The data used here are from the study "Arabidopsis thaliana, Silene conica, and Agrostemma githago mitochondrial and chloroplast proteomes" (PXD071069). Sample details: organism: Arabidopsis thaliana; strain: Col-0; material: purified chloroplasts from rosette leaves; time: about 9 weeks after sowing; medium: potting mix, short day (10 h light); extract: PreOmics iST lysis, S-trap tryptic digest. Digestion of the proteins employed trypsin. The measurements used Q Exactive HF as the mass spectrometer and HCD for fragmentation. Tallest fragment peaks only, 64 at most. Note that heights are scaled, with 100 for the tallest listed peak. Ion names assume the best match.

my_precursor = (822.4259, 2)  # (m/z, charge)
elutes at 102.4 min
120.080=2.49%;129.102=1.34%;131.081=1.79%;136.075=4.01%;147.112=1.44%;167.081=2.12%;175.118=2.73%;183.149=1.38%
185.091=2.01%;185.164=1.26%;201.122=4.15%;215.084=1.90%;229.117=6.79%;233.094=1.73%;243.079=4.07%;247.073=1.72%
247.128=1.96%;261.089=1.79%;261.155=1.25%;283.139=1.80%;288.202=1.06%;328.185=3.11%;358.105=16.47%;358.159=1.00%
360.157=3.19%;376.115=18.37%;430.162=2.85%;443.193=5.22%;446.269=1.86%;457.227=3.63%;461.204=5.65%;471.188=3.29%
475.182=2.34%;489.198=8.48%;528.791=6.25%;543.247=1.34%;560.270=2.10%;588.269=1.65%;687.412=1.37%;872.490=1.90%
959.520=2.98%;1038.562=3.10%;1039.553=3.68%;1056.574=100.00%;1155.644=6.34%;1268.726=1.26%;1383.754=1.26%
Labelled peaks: 175.118 is y1 | 446.269 is y4 | 687.412 is y6 | 872.490 is y8 | 959.520 is y9 | 1056.574 is y10 | 528.791 is y10++ | 1155.644 is y11 | 1268.726 is y12 | 1383.754 is y13 | 261.089 is b2 | 376.115 is b3 | 489.198 is b4 | 588.269 is b5 | 1038.562 is y10-H2O | 1039.553 is y10-NH3 | 243.079 is b2-H2O | 358.105 is b3-H2O | 471.188 is b4-H2O | 233.094 is a2 | 461.204 is a4 | 560.270 is a5 | 167.081 is internal PS-H2O | 185.091 is internal PS | 201.122 is internal LS | 229.117 is internal DL | 247.073 is internal MD | 328.185 is internal DLV | 360.157 is internal MDL
ID: EMDLVPSGQQLSLAR - 0.99
Mods: none | Calculated monoisotopic mass: 1642.8349 Da | Bond coverage: 9 of 14 | Neutral mass: 1642.837 Da | Residues the ladder does not order: E1-M2, G8-Q9, Q10-L11, S12-A14